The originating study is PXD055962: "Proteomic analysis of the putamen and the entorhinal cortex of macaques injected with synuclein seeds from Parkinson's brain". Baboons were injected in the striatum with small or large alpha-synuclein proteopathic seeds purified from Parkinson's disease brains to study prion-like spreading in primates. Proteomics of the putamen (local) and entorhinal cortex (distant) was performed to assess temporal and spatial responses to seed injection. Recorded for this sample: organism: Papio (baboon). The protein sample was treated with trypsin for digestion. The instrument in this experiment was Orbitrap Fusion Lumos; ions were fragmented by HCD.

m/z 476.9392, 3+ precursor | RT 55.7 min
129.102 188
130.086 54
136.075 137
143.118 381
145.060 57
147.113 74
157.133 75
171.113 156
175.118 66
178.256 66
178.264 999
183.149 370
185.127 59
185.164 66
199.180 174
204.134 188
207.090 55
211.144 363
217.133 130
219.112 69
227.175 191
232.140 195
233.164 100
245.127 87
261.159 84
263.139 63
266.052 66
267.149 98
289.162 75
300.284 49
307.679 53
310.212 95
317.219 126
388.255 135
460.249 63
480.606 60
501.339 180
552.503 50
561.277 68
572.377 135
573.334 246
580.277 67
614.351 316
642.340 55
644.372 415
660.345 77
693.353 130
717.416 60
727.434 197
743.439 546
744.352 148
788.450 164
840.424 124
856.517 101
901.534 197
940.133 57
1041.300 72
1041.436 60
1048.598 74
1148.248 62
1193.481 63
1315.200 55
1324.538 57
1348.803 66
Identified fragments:
  129.102 y1-H2O
  130.086 y1-NH3
  145.060 a2
  147.113 y1
  204.134 y2
  317.219 y3
  388.255 y4
  501.339 y5
  572.377 y6
  744.352 b7
Top candidate: DGSLKDQLALAIGK (strong, 90%)
Elemental formula: C62H109N17O21; Calculated mass: 1427.7984 Da; Precursor error: -1.8 ppm; Share of listed intensity explained: 14%; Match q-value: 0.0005; Source protein: Elongation factor Ts, mitochondrial (TSFM, A0A2I3LG40); Residues: 236-249; Neutral mass: 1427.796 Da